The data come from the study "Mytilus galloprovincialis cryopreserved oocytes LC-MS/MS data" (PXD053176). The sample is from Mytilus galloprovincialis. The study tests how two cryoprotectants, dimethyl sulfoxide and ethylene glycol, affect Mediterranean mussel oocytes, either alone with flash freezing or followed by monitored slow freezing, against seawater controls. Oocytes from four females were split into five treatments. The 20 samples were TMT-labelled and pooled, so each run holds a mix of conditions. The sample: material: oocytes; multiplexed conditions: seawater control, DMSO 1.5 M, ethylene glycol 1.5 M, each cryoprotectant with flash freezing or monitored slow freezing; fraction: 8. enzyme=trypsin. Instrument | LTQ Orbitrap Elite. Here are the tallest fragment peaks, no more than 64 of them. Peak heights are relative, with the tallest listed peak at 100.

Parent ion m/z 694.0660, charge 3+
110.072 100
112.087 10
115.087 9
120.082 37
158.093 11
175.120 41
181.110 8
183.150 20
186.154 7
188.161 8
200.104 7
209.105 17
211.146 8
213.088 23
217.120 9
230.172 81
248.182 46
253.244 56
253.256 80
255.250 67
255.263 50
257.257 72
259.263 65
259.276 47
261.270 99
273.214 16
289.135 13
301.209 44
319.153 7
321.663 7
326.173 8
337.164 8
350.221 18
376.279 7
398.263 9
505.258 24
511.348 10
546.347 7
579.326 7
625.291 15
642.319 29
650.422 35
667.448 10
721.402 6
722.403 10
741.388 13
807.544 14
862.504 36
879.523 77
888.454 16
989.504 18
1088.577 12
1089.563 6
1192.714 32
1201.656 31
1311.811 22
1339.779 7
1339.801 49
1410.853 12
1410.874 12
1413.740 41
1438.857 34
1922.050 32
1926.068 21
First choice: [+229.1629]-APIRPDIVTFVHAQMR, secure, 99%
Mods: a TMT 6/10/11-plex tag on the N-terminus; Molecular formula: C91[13C]4H155N26[15N]O23S; Calculated monoisotopic mass: 2079.1614 Da; Error: +7.1 ppm; Matched intensity: 55%; Observed mass: 2079.176 Da
Explained peaks:
175.120,y1
505.258,y4
642.319,y5
321.663,y5 2+
741.388,y6
888.454,y7
989.504,y8
1088.577,y9
1201.656,y10
1413.740,y12
301.209,b1
398.263,b2
511.348,b3
667.448,b4
879.523,b6
546.347,b8 2+
1339.801,b10
1438.857,b11
158.093,y1-NH3
289.135,y2-NH3
625.291,y5-NH3
650.422,b4-NH3
862.504,b6-NH3
273.214,a1
1311.811,a10
1410.874,a11
181.110,int HA-CO
183.150,int PI-CO
200.104,int AQ
209.105,int HA
211.146,int PI
213.088,int PD
326.173,int PDI
337.164,int HAQ
579.326,int PIRPD
110.072,H immonium
112.087,R-NH3 immonium
120.082,F immonium
230.172,tag ion